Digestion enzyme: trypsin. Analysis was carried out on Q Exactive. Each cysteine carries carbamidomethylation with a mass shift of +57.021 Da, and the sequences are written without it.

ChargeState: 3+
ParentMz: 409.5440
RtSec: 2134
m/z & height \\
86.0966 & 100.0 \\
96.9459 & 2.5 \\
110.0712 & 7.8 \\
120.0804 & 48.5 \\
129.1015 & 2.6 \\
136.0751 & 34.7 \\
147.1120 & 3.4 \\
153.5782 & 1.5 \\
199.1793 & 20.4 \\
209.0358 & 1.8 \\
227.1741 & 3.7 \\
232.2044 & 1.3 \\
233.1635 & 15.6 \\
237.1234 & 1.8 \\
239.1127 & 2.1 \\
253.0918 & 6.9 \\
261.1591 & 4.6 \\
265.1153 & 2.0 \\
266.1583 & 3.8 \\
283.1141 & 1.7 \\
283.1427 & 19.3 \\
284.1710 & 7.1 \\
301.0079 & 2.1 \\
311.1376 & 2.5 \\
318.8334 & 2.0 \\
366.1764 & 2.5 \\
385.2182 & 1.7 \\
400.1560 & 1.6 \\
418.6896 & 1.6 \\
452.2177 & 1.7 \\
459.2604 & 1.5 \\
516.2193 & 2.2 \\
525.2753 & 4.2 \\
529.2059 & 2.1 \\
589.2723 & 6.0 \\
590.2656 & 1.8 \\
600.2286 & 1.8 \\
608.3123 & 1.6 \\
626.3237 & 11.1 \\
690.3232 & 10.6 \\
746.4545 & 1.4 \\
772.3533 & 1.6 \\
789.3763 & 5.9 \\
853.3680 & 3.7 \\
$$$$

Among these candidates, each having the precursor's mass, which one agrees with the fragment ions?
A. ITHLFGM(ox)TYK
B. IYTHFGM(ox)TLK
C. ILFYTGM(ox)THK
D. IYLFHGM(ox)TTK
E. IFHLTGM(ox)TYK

C fits best.

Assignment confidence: very strong, 99%
Peak annotations: y1 (147.1120); y2 (284.1710); y3 (385.2182); y5 (589.2723); y6 (690.3232); b2 (227.1741); y1-H2O (129.1015); y2-H2O (266.1583); y5-CH4SO (525.2753); y6-CH4SO (626.3237); a2 (199.1793); int(LF-CO) (233.1635); int(YT-CO) (237.1234); int(TH) (239.1127); int(LF) (261.1591); int(YT) (265.1153); int(FY-CO) (283.1427); int(FY) (311.1376); imm(L/I) (86.0966); imm(H) (110.0712); imm(F) (120.0804); imm(Y) (136.0751)